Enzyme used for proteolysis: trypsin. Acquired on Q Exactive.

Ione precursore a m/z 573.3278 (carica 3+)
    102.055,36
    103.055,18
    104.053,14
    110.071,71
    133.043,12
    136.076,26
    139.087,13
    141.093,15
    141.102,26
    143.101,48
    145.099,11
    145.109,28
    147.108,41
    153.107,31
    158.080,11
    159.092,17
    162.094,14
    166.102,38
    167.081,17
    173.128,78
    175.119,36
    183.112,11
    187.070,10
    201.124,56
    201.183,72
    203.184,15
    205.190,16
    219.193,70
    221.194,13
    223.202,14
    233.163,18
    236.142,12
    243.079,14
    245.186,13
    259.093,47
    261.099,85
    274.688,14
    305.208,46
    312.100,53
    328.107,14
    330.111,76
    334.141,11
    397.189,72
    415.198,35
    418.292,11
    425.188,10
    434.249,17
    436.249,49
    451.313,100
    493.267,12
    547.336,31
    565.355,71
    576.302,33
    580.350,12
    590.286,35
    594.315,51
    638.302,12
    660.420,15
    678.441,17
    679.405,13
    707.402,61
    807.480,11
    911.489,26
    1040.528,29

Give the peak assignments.
y1 +K(+304.21) at 451.31 | y2 +N at 565.36 | y3 +L at 678.44 | y4 +E at 807.48 | b1 +(+304.21)-M at 436.25 | b2 +G at 493.27 | b3 +T at 594.32 | b4 +L at 707.40 | b6 +FG at 911.49 | b7 +E at 1040.53 | b3-H2O at 576.30 | a4 at 679.41 | imm(E) at 102.06 | imm(M) at 104.05 | cleaved tag at 305.21

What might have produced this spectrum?
(+304.21)-MGTLFGELNK(+304.21) (very high, 99%)

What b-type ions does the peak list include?
b1, b2, b3, b4, b6 and b7.

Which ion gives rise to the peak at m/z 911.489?
Assignment for m/z 911.489: b6, i.e. the first 6 residues (MGTLFG), charge 1+.

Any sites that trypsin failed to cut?
Count: 0.

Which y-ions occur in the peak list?
y1, y2, y3 and y4.